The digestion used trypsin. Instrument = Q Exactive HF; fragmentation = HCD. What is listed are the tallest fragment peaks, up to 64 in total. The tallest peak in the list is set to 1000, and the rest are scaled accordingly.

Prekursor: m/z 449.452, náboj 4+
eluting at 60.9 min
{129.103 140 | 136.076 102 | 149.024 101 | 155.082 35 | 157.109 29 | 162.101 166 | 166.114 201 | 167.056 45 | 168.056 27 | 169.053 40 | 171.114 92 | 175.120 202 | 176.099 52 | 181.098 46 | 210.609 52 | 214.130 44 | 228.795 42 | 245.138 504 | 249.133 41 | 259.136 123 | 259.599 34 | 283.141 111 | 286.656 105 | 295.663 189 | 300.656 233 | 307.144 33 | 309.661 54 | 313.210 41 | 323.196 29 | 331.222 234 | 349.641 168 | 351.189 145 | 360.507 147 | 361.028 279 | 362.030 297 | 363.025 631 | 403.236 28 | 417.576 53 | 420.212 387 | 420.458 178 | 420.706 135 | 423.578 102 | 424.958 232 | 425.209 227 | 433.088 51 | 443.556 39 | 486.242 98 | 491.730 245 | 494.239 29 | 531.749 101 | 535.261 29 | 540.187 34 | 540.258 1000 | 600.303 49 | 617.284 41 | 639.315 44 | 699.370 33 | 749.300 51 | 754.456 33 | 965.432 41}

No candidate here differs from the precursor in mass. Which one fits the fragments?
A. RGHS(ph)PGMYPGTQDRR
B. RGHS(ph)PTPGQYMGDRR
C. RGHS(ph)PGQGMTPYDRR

Answer: B
Count of matched b and y ions: 8 for A, 11 for B and 8 for C.

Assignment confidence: 99%
Peak annotations: y9++ at 540.258, b4-H3PO4+ at 420.212, y8++ at 491.730, y2+ at 331.222, prec-H3PO4++++ at 424.958, prec-H3PO4++++ isotope at 425.209, y1+ at 175.120, y2++ at 166.114, b6-H2O++ at 349.641, y9+++ at 360.507, b3+ at 351.189, b5-H3PO4++ at 259.136, int. PGQ at 283.141, Y immonium at 136.076, y9-NH3++ at 531.749, y4-NH3+ at 486.242, b6-H3PO4++ at 309.661, b3++ at 176.099, b4-H3PO4++ at 210.609, y11++ at 639.315, b2+ at 214.130, y5-NH3+ at 617.284, y2-H2O+ at 313.210, y8-NH3+ at 965.432, int. PG at 155.082, b4++ at 259.599, a3+ at 323.196, y1-H2O+ at 157.109